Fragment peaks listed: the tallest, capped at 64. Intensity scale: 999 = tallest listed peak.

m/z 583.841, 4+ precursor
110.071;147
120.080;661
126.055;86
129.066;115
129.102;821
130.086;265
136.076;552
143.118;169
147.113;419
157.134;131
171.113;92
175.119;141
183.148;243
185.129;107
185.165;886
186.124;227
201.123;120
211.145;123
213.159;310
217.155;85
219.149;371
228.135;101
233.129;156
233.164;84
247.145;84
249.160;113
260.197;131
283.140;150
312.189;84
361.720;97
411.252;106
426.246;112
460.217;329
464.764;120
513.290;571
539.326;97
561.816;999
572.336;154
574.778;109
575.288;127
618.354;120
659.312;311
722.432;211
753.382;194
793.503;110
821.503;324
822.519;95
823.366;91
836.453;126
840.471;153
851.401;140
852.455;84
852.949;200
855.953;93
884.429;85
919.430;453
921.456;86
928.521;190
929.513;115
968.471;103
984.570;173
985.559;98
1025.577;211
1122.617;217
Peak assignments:
147.113 → y(1)
928.521 → y(8)
464.764 → y(8)++
1025.577 → y(9)
513.290 → y(9)++
1122.617 → y(10)
561.816 → y(10)++
618.354 → y(11)++
171.113 → b(2)
249.160 → b(5)++
722.432 → b(7)
361.720 → b(7)++
821.503 → b(8)
411.252 → b(8)++
984.570 → b(9)
129.102 → y(1)-H2O
130.086 → y(1)-NH3
143.118 → a(2)
793.503 → a(8)
136.076 → imm. Y
Leading candidate: GLVRAPQVYILPPPAEQLSRK
Certainty: confident
PTMs: none; Formula: C107H178N30O28; Share of listed intensity explained: 43%; Backbone bonds with an ion: 10 of 20; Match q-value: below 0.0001; Precursor neutral mass: 2331.335 Da; Residues whose order the peaks leave open: G1-L2, V3-A5, P6-Q7, P14-R20

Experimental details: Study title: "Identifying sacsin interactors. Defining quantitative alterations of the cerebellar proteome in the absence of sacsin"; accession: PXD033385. Species listed for the study: Homo sapiens and Mus musculus. Recorded for this sample: strain: C57BL/6; material: cerebellum; genotype: wild type; extract: whole tissue lysate (8 M urea); method: Orbitrap Exploris 480. Digestion was done with trypsin. MS2 fragmentation method: HCD.